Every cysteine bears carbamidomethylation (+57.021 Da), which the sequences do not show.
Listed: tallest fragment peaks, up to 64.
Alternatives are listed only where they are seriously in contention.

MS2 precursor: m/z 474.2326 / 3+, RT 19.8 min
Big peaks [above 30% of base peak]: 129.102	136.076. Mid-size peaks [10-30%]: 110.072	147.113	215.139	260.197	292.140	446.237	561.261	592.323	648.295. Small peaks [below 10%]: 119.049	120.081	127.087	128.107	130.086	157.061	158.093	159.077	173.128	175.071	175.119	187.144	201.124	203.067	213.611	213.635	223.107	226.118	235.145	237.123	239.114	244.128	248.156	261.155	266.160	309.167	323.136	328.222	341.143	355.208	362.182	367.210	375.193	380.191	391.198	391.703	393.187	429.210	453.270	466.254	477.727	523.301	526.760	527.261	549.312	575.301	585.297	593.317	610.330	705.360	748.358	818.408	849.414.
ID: K(+43.01)HTLSYSDANNK
ID confidence: more likely than not, 80%
Other possibilities: (+43.01)-KHTLSYSDANNK - less likely, 5%
Protein: succinate dehydrogenase (DPMN_021450, A0A9D4NM66)
Location: 217-228
Species: Dreissena polymorpha
Neutral mass: 1419.676 Da
Fragment assignments for the first candidate:
110.072 → immonium H
129.102 → y1-H2O
130.086 → y1-NH3
136.076 → immonium Y
147.113 → y1
173.128 → int LS-CO
175.071 → int SD-CO
187.144 → int TL-CO
201.124 → int LS
203.067 → int SD
215.139 → int TL
239.114 → int HT
244.128 → y2-NH3
261.155 → y2
292.140 → b2-NH3
309.167 → b2
393.187 → b3-NH3
429.210 → y4-NH3
446.237 → y4
523.301 → b4
561.261 → y5
592.323 → b5-H2O
610.330 → b5
648.295 → y6

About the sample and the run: The sample material stems from Dreissena polymorpha. Proteogenomic study of zebra mussel hemolymph combining RNA-seq-derived protein databases with shotgun proteomics to discover immune proteins in hemocytes and plasma. Four hemolymph-derived protein samples were analysed. The protease used was trypsin. The measurements were made on Q Exactive.